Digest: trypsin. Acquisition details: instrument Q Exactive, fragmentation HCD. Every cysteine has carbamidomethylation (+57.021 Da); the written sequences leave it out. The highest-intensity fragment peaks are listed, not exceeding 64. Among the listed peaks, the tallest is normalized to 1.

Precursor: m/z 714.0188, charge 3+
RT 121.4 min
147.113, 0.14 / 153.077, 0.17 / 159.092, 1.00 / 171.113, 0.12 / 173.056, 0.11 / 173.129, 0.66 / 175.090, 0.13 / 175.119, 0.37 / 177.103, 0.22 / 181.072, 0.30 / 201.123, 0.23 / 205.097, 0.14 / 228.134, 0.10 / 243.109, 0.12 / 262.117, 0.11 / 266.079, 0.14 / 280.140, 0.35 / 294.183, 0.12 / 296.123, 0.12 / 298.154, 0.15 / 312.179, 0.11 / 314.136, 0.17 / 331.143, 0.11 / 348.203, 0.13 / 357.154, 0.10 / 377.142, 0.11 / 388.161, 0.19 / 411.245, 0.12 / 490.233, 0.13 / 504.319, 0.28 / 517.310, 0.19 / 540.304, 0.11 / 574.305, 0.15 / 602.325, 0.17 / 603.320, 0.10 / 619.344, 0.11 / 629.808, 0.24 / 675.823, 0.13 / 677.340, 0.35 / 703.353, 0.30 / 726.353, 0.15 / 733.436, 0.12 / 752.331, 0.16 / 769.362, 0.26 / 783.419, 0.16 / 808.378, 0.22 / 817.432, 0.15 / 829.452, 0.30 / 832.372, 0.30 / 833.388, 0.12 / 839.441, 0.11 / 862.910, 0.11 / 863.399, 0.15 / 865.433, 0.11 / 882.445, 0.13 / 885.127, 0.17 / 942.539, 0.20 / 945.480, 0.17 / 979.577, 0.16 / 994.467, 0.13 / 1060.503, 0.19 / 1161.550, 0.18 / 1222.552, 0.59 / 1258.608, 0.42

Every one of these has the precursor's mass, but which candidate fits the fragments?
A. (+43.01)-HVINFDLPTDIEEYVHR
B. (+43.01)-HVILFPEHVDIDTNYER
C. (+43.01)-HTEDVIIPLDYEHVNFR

Choose A, (+43.01)-HVINFDLPTDIEEYVHR.

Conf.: very likely, 85%
Fragment matches: 175.119 is y1 | 312.179 is y2 | 411.245 is y3 | 574.305 is y4 | 703.353 is y5 | 945.480 is y7 | 1060.503 is y8 | 1161.550 is y9 | 1258.608 is y10 | 629.808 is y10^2 | 181.072 is b1 | 280.140 is b2 | 769.362 is b6 | 882.445 is b7 | 677.340 is y11-H2O^2 | 752.331 is b6-NH3 | 153.077 is a1 | 296.123 is PTD-H2O internal | 314.136 is PTD internal | 490.233 is INFD internal